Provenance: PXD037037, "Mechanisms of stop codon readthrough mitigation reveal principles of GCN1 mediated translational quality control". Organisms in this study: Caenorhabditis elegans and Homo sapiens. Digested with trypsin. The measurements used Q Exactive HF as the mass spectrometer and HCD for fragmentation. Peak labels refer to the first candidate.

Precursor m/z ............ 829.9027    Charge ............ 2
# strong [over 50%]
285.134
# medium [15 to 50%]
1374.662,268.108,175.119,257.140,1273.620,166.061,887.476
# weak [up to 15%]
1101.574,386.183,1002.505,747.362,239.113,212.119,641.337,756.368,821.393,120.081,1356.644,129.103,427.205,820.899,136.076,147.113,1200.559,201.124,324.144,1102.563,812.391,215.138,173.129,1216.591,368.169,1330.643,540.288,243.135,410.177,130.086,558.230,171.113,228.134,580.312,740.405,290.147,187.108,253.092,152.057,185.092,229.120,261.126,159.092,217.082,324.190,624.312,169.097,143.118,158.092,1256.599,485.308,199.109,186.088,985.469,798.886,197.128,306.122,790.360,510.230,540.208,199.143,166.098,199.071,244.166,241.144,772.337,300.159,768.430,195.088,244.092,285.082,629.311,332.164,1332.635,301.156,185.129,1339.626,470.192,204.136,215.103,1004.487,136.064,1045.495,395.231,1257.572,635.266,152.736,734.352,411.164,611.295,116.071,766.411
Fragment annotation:
- 175.12: y1
- 290.15: y2
- 427.21: y3
- 540.29: y4
- 641.34: y5
- 740.41: y6
- 887.48: y7
- 1002.51: y8
- 1101.57: y9
- 1216.59: y10
- 1273.62: y11
- 1374.66: y12
- 756.37: y13++
- 285.13: b2
- 386.18: b3
- 558.23: b5
- 772.34: b7
- 158.09: y1-NH3
- 410.18: y3-NH3
- 624.31: y5-NH3
- 985.47: y8-NH3
- 1256.60: y11-NH3
- 1356.64: y12-H2O
- 747.36: y13-H2O++
- 368.17: b3-H2O
- 257.14: a2
- 820.90: precursor-H2O++
- 821.39: precursor-NH3++
- 173.13: internal VT-CO
- 187.11: internal DV-CO
- 197.13: internal TL-H2O
- 201.12: internal VT
- 215.10: internal DV
- 215.14: internal TL
- 239.11: internal HT
- 253.09: internal HD
- 411.16: internal HTGD
- 120.08: Imm-F
Peptide: FHTGDVDFVTLHDR - near certain
Chemical formula: C74H107N21O23
Precursor error: +3.6 ppm
Bonds covered: 13 of 13
Organism: Caenorhabditis elegans
Neutral mass: 1657.791 Da